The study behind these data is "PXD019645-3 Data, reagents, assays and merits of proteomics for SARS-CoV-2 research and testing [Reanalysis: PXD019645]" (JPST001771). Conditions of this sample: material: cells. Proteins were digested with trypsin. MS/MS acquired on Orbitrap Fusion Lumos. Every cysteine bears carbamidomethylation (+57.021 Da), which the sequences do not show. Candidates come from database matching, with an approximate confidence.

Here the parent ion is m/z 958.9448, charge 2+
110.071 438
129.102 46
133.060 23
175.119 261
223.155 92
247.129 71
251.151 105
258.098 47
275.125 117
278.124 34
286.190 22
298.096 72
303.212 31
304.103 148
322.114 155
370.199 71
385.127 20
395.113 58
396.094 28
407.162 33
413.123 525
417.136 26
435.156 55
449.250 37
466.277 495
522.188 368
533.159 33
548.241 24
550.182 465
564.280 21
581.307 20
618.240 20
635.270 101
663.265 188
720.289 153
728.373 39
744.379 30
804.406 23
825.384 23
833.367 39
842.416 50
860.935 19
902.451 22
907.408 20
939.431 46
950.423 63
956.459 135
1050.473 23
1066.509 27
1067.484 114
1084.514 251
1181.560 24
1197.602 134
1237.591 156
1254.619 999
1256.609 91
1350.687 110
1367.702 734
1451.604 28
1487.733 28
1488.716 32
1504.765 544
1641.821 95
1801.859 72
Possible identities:
1) DCHHLGIQNNFDYKR | 0.99
Formula: C82H121N27O25S; Explained intensity: 89%; Cleavages seen: 14 of 14; Observed mass: 1915.875 Da
Identified fragments: 110.071 (H immonium); 175.119 (y1); 223.155 (HL-28 internal); 247.129 (HH-28 internal); 251.151 (HL internal); 275.125 (HH internal); 286.190 (y2-17); 298.096 (CH internal); 303.212 (y2); 385.127 (a3); 395.113 (b3-18); 413.123 (b3); 435.156 (CHH internal); 449.250 (y3-17); 466.277 (y3); 522.188 (a4); 548.241 (CHHL internal); 550.182 (b4); 564.280 (y4-17); 581.307 (y4); 635.270 (a5); 663.265 (b5); 720.289 (b6); 728.373 (y5); 744.379 (y12-17(2+)); 825.384 (y6-17); 833.367 (b7); 842.416 (y6); 939.431 (y7-17); 950.423 (precursor-17(2+)); 956.459 (y7); 1066.509 (y8-18); 1067.484 (y8-17); 1084.514 (y8); 1197.602 (y9); 1237.591 (y10-17); 1254.619 (y10); 1350.687 (y11-17); 1367.702 (y11); 1451.604 (b12); 1487.733 (y12-17); 1504.765 (y12); 1641.821 (y13); 1801.859 (y14)